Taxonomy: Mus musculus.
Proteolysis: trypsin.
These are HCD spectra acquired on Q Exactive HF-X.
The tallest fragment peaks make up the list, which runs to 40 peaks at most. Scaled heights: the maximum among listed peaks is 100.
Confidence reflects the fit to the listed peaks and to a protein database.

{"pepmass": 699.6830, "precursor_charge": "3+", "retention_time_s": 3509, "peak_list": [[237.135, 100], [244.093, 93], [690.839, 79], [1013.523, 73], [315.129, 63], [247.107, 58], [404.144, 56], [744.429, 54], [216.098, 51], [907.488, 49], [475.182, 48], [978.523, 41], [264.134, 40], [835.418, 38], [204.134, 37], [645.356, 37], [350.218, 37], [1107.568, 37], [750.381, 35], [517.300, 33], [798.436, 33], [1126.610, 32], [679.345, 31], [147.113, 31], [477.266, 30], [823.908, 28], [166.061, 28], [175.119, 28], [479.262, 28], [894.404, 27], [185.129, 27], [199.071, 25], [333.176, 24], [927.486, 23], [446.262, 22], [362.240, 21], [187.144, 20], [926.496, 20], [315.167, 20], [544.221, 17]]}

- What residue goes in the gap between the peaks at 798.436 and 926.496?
  Between the peaks lies a gap of 128.060, matching glutamine (Q), for which the residue mass is 128.059.

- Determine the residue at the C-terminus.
  Residue: lysine (K).

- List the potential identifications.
  NEALAEDDLLSQYSSVSKK - 99%

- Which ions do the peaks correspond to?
  y_1 147.113; y_3 362.240; y_7 798.436; y_8 926.496; y_9 1013.523; y_10 1126.610; y_15++ 835.418; y_17++ 927.486; b_2 244.093; b_3 315.129; a_2 216.098
Likely also present: QYEAYVQALEGK, 2+, precursor 699.85. Ions: y_2 204.134; y_3 333.176; y_4 446.262; y_5 517.300; y_6 645.356; y_7 744.429; y_8 907.488; y_9 978.523; y_10 1107.568